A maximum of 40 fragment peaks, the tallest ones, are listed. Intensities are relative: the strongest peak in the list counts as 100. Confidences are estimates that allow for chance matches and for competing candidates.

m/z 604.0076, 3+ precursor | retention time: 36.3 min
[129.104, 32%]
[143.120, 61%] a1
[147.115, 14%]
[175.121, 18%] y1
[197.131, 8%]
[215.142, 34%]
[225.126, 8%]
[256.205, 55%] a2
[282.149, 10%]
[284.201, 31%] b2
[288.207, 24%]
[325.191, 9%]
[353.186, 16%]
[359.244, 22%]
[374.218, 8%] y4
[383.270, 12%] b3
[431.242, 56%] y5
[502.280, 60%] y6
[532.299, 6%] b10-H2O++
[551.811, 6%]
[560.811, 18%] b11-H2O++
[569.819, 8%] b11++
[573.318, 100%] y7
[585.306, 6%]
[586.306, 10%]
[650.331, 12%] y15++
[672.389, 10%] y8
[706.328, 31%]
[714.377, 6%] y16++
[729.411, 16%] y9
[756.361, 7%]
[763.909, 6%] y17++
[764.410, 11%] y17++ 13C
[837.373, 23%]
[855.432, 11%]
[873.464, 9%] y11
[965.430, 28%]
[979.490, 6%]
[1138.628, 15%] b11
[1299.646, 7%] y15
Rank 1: [Carbamidomethyl]-ILVKPAEEGSGVAAGGAAR
Confidence: 0.70
Other candidates: anything else (confidence 0.30)

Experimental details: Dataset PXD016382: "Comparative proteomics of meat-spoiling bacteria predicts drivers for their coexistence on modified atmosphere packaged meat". The sample: material: bacterial cells; medium: meat simulation medium; time: exponential growth phase. Proteins were digested with trypsin. Fragment spectra were generated by HCD and measured on Q Exactive HF-X.